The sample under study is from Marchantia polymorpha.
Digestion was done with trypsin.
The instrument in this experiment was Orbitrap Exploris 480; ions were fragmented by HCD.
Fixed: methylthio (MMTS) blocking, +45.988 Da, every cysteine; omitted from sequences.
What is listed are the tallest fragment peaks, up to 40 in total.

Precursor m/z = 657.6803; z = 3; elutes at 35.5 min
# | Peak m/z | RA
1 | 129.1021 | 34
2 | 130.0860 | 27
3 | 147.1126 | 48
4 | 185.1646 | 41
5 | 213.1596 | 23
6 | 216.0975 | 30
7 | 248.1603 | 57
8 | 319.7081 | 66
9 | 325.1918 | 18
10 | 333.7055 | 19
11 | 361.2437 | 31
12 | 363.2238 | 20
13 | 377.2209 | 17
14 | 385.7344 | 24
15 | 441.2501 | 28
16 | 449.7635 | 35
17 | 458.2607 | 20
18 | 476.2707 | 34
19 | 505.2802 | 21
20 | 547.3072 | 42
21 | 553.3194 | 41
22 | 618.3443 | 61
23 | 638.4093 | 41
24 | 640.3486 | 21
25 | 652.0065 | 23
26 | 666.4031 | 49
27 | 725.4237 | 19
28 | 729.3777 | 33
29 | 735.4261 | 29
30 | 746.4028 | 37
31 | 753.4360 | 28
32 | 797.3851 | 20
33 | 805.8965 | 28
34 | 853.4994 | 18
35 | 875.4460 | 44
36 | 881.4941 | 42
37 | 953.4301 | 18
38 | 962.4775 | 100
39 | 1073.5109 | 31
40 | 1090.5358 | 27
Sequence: KRGPNISQQSEQAADLTK (prob. 99%)
Elemental formula: C81H139N27O30; Theoretical neutral mass: 1970.0181 Da; Matched intensity: 79%; Bond coverage: 13 of 17
Fragment matches: 129.1021 y1-H2O, 130.0860 y1-NH3, 147.1126 y1, 216.0975 int(SQ), 248.1603 y2, 333.7055 b6^2, 361.2437 y3, 377.2209 b7^2, 441.2501 b8^2, 458.2607 y4-H2O, 476.2707 y4, 505.2802 b9^2, 547.3072 y5, 553.3194 b5, 618.3443 y6, 638.4093 a6, 652.0065 precursor-NH3^3, 666.4031 b6, 729.3777 y7-NH3, 735.4261 b7-H2O, 746.4028 y7, 753.4360 b7, 797.3851 b15-NH3^2, 805.8965 b15^2, 853.4994 a8, 875.4460 y8, 881.4941 b8, 962.4775 y9, 1073.5109 y10-NH3, 1090.5358 y10